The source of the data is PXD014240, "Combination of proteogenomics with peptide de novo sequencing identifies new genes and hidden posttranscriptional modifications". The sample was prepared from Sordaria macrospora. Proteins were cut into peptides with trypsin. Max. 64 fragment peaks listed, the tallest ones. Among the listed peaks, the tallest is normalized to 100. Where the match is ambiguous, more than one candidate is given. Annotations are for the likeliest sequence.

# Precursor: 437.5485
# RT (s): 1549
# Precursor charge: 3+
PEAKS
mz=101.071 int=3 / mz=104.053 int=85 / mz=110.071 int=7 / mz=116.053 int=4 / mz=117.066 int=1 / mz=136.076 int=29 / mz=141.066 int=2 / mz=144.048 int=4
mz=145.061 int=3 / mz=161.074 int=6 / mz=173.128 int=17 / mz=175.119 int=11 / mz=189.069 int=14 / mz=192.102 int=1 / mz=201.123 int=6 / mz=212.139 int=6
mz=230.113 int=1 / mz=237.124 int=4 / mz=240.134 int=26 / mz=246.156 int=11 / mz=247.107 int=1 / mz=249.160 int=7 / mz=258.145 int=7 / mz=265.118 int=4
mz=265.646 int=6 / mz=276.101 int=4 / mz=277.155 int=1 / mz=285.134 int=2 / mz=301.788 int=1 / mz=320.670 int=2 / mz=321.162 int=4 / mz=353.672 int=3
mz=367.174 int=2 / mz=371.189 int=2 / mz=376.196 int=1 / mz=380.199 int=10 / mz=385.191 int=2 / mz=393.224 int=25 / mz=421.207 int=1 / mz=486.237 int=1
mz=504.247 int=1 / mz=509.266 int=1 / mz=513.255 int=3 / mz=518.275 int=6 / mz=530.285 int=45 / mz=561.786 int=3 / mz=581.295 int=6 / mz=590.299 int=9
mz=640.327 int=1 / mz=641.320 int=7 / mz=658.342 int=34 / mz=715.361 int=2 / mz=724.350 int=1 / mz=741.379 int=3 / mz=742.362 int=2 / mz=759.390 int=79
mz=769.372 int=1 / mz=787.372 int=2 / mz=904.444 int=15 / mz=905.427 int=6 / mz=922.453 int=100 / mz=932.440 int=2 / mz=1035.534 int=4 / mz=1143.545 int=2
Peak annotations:
y7: 922.453
imm(M): 104.053
y6: 759.390
y4: 530.285
y5: 658.342
imm(Y): 136.076
internal GSL-H2O: 240.134
y3: 393.224
internal SL-CO: 173.128
y7-H2O: 904.444
b2: 189.069
y2: 246.156
y1: 175.119
y6^2: 380.199
y10^2: 590.299
internal GSL: 258.145
y5-NH3: 641.320
imm(H): 110.071
internal LY-CO: 249.160
a2: 161.074
y10-H2O^2: 581.295
y8^2: 518.275
y4^2: 265.646
y7-NH3: 905.427
internal SL: 201.123
b3: 276.101
y8: 1035.534
internal YT-CO: 237.124
y5-NH3^2: 321.162
internal YT: 265.118
imm(Q): 101.071
y9^2: 561.786
internal GS: 145.061
y4-NH3: 513.255
y6-H2O: 741.379
y6-NH3: 742.362
internal HF: 285.134
internal TQH: 367.174
internal LY: 277.155
internal TQ: 230.113
y8-H2O^2: 509.266
internal GS-CO: 117.066
internal GSLY: 421.207
internal YT-H2O: 247.107
y3-NH3: 376.196
Best match: MGSLYTQHFAR
Reliability: confident, 99%
Precursor error: -0.1 ppm
Intensity explained: 94%
Bonds covered: 10 of 10
Organism: Sordaria macrospora
Measured neutral mass: 1309.624 Da